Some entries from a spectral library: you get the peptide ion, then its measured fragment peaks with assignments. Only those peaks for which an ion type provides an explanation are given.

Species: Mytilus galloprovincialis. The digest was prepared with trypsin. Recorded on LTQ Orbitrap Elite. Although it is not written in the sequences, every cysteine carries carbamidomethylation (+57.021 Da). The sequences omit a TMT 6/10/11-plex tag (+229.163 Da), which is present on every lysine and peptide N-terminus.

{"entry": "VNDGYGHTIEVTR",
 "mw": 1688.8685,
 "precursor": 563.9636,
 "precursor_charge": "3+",
 "peak_mz": [110.070,136.076,158.092,167.093,175.119,195.088,230.170,259.141,301.244,329.240,375.236,504.276,558.308,615.331,617.360,718.410,835.418,855.471,912.487],
 "intensity": [100,49,17,9,39,11,34,11,8,11,12,19,33,58,37,84,82,11,12],
 "label": ["Imm-H","Imm-Y","y1-NH3","GH-CO internal","y1","GH internal","tag ion","y2-NH3","a1","b1","y3","y4","b3","b4","y5","y6","b6","y7","y8"]}
Conf.: almost certain

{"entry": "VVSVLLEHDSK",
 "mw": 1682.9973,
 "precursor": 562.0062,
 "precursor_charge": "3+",
 "peak_mz": [110.071,230.170,249.098,267.109,301.244,329.239,376.275,428.307,463.307,497.329,515.339,578.335,586.413,596.397,614.407,715.393,727.491,840.576,844.435,969.622],
 "intensity": [100,42,7,10,6,10,18,11,32,6,36,46,10,7,62,23,49,13,9,13],
 "label": ["Imm-H","tag ion","EH-H2O internal","EH internal","a1","b1","y1","b2","y2","b3-H2O","b3","y3","a4","b4-H2O","b4","y4","b5","b6","y5","b7"]}
Conf.: almost certain